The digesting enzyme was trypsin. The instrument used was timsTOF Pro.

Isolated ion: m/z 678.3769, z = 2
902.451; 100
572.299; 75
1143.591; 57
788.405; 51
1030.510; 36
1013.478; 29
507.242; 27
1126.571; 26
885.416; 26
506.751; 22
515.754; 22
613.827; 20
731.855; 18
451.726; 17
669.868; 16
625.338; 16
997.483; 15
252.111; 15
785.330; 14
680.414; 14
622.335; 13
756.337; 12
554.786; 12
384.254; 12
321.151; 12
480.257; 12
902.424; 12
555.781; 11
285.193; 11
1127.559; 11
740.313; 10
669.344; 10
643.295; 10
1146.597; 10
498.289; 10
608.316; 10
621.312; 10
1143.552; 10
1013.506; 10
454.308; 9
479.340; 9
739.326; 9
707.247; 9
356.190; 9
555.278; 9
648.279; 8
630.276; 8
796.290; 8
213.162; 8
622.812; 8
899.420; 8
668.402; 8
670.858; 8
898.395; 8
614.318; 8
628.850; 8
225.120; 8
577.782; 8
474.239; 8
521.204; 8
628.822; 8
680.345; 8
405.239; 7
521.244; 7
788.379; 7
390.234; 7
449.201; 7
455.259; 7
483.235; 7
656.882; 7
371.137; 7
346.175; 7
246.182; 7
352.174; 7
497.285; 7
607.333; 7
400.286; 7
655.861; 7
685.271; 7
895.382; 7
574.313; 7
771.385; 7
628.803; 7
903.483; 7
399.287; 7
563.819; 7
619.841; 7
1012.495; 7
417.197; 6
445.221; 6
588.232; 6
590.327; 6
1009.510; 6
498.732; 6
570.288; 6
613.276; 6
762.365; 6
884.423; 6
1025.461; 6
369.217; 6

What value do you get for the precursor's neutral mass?
Taking the proton mass 1.00728 off the m/z and then multiplying by 2 gives 1354.739 Da.

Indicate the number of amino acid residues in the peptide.
Length: 11 residues.

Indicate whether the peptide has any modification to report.
The answer is no.

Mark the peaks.
246.182 = y2, 497.285 = y4, 625.338 = y5, 788.405 = y6, 902.451 = y7, 451.726 = y7^2, 1030.510 = y8, 515.754 = y8^2, 1143.591 = y9, 572.299 = y9^2, 213.162 = b2, 454.308 = b4, 555.781 = b9^2, 480.257 = y4-17, 608.316 = y5-17, 771.385 = y6-17, 885.416 = y7-17, 1013.478 = y8-17, 507.242 = y8-17^2, 1126.571 = y9-17, 669.868 = p-17^2, 252.111 = int(NH), 356.190 = int(LQN), 455.259 = int(VLQN)

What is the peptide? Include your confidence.
IVLQNYQNHVK (confident, 99%)

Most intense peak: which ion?
For m/z 902.451, the assignment is y7: the last 7 residues (NYQNHVK), charge 1+.

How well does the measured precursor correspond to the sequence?
The calculated m/z equals 678.3751; accordingly, the error equals +2.6 ppm.

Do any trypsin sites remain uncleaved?
None were missed.

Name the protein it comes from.
Tr-type G domain-containing protein (XAT740_LOCUS38334, A0A815RLB1, Adineta ricciae), residues 372 to 382; it is shared, with other genes numbering 2.